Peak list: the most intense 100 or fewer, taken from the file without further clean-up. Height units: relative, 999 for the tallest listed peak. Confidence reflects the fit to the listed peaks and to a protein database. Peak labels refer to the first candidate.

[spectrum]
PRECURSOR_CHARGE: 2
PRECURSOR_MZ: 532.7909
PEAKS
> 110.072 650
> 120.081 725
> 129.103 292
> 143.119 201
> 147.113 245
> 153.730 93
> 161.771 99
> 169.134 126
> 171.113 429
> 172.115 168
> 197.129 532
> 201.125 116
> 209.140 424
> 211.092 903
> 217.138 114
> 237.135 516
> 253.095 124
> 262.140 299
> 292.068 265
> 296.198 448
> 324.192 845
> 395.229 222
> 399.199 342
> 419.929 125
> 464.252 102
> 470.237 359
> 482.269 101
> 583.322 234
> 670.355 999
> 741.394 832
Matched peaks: y6+ (670.355), b3+ (324.192), y7+ (741.394), immonium H (110.072), a2+ (197.129), a3+ (296.198), internal VA (171.113), y4+ (470.237), y3+ (399.199), y2+ (262.140), y1-H2O+ (129.103), y1+ (147.113), y5+ (583.322), b4+ (395.229), internal VA-CO (143.119), internal HD (253.095), internal SL (201.125), b5-H2O+ (464.252)
Suggested sequence: (pyro)-QLVASLAHDK
Confidence: 0.99
PTMs: cyclisation to pyroglutamate on the N-terminus
Monoisotopic mass: 1063.5662 Da
Error: +1.0 ppm
Bonds covered: 7 of 9
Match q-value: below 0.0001
Source protein: DNA mismatch repair protein MutS (mutS, P49849)

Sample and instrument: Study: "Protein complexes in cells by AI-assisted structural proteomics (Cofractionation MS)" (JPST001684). Species: Bacillus subtilis subsp. subtilis str. 168. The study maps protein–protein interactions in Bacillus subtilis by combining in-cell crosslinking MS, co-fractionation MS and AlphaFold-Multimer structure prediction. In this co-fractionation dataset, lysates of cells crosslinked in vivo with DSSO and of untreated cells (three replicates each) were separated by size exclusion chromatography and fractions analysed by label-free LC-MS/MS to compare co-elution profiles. The sample: strain: 168. The digesting enzyme was trypsin. Instrument: Q Exactive.